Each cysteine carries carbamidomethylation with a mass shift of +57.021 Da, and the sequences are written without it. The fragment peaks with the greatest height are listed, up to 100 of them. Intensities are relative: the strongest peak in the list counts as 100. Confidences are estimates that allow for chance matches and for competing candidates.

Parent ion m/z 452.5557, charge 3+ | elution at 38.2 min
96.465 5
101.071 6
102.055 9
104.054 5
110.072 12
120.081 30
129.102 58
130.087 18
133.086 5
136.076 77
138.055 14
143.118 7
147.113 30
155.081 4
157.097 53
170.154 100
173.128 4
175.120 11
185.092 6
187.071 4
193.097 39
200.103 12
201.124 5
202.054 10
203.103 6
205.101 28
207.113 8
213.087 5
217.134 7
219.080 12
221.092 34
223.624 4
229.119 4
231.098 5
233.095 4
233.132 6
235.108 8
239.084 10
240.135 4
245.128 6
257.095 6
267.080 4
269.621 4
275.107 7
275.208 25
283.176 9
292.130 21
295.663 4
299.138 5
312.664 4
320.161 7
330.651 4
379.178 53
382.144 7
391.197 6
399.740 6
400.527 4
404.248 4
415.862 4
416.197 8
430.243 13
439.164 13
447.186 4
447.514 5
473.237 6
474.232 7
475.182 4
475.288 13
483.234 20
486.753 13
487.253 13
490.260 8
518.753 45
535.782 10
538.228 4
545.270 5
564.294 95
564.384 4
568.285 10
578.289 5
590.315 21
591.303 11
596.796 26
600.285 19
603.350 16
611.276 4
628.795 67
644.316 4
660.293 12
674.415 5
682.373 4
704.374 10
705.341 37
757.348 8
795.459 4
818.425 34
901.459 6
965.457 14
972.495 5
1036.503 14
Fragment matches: 102.055 is imm E; 104.054 is imm M; 129.102 is a2; 130.087 is y1-17; 136.076 is imm Y; 147.113 is y1; 157.097 is b2; 275.208 is y2; 292.130 is internal-GYA; 295.663 is y5^2; 320.161 is b3; 382.144 is internal-YAM(ox); 391.197 is b4; 400.527 is y10^3; 404.248 is y3; 439.164 is internal-GYAM(ox); 474.232 is y8-18^2; 475.288 is y4; 483.234 is y8^2; 486.753 is y9-64^2; 487.253 is y9-64^2 iso1; 518.753 is y9^2; 538.228 is b5; 568.285 is y10-64^2; 590.315 is y5; 596.796 is y11-64^2; 600.285 is y10^2; 628.795 is y11^2; 705.341 is y6; 818.425 is y7; 901.459 is y8-64; 965.457 is y8; 972.495 is y9-64; 1036.503 is y9
Proposed sequence: VGYAM(ox)IDDAEKK, probability 0.99
Mods: oxidation on M5 | Precursor mass error: +1.0 ppm | Matched intensity: 48% | From protein: Cysteine synthase (WBGene00098733, A0A2A6B6X3) | Protein positions: 440-451 | Protein's organism: Pristionchus pacificus | Neutral mass: 1354.645 Da

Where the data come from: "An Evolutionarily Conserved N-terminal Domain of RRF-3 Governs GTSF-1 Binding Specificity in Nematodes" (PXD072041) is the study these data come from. Organisms in this study: Caenorhabditis briggsae and Pristionchus pacificus. Sample details: material: whole animals (gravid adults); genotype: wild type; treatment: IgG control (rabbit IgG); time: adult; extract: immunoprecipitation. Digest: trypsin. Setup: Q Exactive Plus, HCD.